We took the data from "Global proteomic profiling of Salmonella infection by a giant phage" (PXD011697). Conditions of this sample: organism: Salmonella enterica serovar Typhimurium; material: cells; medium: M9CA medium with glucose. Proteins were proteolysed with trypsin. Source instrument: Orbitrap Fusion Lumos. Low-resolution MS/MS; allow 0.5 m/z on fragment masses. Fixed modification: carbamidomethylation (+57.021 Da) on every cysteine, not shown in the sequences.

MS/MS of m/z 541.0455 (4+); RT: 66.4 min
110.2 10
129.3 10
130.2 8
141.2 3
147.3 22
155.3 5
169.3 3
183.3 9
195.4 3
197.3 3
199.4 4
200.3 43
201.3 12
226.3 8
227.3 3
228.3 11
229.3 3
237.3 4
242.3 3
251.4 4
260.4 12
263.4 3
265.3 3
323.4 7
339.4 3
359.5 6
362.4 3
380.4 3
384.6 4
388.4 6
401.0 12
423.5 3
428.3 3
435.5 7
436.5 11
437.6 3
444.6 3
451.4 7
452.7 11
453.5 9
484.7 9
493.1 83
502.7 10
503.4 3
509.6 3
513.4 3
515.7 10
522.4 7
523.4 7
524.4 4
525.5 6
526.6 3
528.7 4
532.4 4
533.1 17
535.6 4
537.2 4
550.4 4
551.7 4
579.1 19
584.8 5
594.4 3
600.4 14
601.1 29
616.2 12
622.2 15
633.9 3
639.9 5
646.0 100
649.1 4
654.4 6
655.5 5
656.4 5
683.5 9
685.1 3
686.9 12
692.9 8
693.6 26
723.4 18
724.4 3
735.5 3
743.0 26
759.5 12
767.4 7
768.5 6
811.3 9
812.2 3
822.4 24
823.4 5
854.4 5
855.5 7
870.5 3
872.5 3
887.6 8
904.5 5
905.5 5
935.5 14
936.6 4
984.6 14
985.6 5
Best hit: NLAELHVGQPVVHLEHGVGR (confidence 0.99)
Modifications: none
Elemental formula: C95H153N31O27
Precursor mass error: -1.1 ppm
Backbone bonds with an ion: 7 of 19
Residues whose order the peaks leave open: N1-L2, A3-E4, H6-Q9, P10-V12, E15-R20
Peak assignments: imm(H) (110.2) | a2+ (200.3) | b2+ (228.3) | b4+ (428.3) | y8++ (452.7) | y11++ (600.4) | y6+ (654.4) | b7-H2O+ (759.5) | y7+ (767.4) | y15++ (811.3) | y8+ (904.5)